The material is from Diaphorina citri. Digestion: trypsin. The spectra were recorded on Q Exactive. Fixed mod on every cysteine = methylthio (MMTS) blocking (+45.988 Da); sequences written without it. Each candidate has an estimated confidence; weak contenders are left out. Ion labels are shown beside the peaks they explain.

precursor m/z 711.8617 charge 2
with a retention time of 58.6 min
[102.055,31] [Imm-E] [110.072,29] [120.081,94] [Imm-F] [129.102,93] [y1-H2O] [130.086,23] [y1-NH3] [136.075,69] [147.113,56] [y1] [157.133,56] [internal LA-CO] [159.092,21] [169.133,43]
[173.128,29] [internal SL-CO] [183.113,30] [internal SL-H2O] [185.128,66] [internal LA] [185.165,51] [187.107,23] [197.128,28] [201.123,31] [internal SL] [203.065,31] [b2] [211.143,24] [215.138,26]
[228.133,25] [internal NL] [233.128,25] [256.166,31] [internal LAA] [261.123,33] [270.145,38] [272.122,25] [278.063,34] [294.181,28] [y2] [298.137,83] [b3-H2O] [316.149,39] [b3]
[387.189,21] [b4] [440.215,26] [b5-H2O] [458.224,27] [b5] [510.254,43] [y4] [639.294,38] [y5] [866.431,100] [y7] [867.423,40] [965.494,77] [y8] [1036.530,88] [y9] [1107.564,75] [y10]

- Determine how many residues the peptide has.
  13 residues in total.

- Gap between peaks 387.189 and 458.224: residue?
  The residue matching the gap of 71.035 is alanine (A), residue mass 71.037.

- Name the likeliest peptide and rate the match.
  N(deam)SLAAVNLESEFK (98%)

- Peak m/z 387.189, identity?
  At m/z 387.189: b4, corresponding to the first 4 residues (NSLA), charge 1+.